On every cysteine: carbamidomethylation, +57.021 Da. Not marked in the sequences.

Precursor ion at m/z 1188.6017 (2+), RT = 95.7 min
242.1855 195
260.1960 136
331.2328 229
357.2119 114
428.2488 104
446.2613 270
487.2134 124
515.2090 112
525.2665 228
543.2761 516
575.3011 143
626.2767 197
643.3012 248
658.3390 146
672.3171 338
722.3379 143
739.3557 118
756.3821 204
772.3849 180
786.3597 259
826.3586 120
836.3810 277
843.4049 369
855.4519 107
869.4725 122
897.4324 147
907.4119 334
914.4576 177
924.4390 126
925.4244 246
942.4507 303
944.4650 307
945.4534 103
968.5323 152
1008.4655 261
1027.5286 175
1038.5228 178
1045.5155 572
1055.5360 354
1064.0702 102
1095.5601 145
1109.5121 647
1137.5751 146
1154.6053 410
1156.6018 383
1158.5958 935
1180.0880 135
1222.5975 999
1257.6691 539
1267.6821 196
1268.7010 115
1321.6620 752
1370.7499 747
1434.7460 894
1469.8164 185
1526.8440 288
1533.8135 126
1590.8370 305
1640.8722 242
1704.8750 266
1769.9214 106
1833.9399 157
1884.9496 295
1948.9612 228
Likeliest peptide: ADIKDENGVLVLTTANM[Oxidation]EDALK
Confidence: 99%
Other possibilities: none
Modifications: oxidation on M17 | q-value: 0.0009 | Source protein: Protein disulfide-isomerase (MEDL_49254, A0A8S3TYR7) | Organism: Mytilus edulis | Termini: one end was not made by the enzyme
Matched peaks:
1222.5975	y11
1158.5958	y11-CH4SO
1434.7460	y13
1321.6620	y12
1370.7499	y13-CH4SO
1109.5121	y10
1045.5155	y10-CH4SO
1257.6691	y12-CH4SO
543.2761	b5
1154.6053	b11
1156.6018	precursor-CH4SO²⁺
1055.5360	b10
672.3171	b6
907.4119	y8
944.4650	y9-CH4SO
1590.8370	y15
942.4507	b9
1884.9496	y18-CH4SO
1526.8440	y15-CH4SO
836.3810	y7
446.2613	y4
1704.8750	y16
1008.4655	y9
786.3597	b7
925.4244	b9-NH3
1640.8722	y16-CH4SO
331.2328	y3
525.2665	b5-H2O
1948.9612	y18
1267.6821	b12
242.1855	y2-H2O
1469.8164	y14-CH4SO
772.3849	y7-CH4SO
914.4576	a9
658.3390	y6-CH4SO
1137.5751	b11-NH3
1095.5601	y20²⁺
575.3011	y5
722.3379	y6
260.1960	y2
1180.0880	precursor-NH3²⁺
1533.8135	y14
924.4390	b9-H2O
487.2134	int KDEN
826.3586	b8-NH3
357.2119	int DIK
1769.9214	y17-CH4SO
428.2488	b4

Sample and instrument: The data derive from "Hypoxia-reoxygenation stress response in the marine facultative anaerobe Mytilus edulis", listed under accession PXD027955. Species of origin: Mytilus edulis. Recorded for this sample: material: digestive gland mitochondria; extract: phosphoprotein enrichment; treatment: hypoxia-reoxygenation (10 min anoxia, 15 min reoxygenation). Protease: trypsin. Recorded on Q Exactive.